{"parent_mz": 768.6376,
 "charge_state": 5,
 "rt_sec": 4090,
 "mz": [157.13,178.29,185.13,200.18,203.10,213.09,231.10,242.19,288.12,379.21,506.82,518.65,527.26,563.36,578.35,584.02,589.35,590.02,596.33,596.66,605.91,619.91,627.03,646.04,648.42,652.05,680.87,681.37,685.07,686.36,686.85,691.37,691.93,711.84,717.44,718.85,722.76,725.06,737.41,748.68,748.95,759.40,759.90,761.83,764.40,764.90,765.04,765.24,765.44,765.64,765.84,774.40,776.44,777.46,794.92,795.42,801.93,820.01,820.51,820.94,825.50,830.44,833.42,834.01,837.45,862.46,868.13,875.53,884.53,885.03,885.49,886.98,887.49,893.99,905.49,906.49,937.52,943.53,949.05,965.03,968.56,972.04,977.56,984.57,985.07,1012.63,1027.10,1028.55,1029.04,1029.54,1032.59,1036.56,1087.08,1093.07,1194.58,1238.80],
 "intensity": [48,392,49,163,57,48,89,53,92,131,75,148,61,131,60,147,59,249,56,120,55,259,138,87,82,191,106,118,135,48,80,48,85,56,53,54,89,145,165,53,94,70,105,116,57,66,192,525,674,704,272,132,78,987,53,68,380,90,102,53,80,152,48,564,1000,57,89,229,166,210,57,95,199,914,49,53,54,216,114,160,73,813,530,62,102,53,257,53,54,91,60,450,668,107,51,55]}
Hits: {"GLAHPLKPVVLLGSNGLTEGVLAEIE[Methyl]QALEHHELIK": "55%", "GLAHPLKPVVLLGSNGLTEGVLAEIEQALE[Methyl]HHELIK": "15%"}
These differ only in where the modification sits.
Measured neutral mass: 3838.152 Da
Fragment matches for the leading candidate:
- 837.45: y14++
- 777.46: b16++
- 893.99: y15++
- 972.04: y17++
- 765.64: p-NH3^5 13C2
- 765.44: p-NH3^5 13C
- 1087.08: y19++
- 834.01: b17++
- 977.56: b20++
- 765.24: p-NH3^5
- 1036.56: y18++
- 801.93: y13++
- 765.84: p-NH3^5 13C3
- 619.91: b12++
- 1027.10: b21++
- 590.02: b18+++
- 875.53: b18-H2O++
- 943.53: y16++
- 885.03: b18++ 13C
- 765.04: p-H2O^5
- 652.05: b20+++
- 884.53: b18++
- 737.41: y12++
- 518.65: b16+++
- 725.06: y19+++
- 685.07: b21+++
- 563.36: b11++
- 379.21: b4
- 681.37: y11++ 13C
- 949.05: b19++
- 680.87: y11++
- 748.95: b15++
- 288.12: internal TEG
- 231.10: internal TE
- 722.76: b22+++
- 691.93: b14++
- 648.42: b13++
- 825.50: b17-NH3++
- 776.44: y6
- 506.82: b10++
- 968.56: b20-H2O++
- 589.35: b6
- 885.49: y15-NH3++
- 203.10: internal TE-CO
- 596.33: y15+++
- 1238.80: b12
- 242.19: y2-H2O
- 1012.63: b10
- 717.44: b7
- 906.49: y7 13C
- 185.13: internal LA
- 905.49: y7
- 213.09: internal TE-H2O
- 157.13: internal LA-CO
- 691.37: y18+++

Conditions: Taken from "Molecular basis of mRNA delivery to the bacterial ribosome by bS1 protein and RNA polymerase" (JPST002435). The sample under study is from Escherichia coli. Sample details: fraction: peptide SEC fraction 5. The proteins underwent trypsin digestion. Mass spectrometer: Orbitrap Fusion Lumos. Fragmentation method: HCD.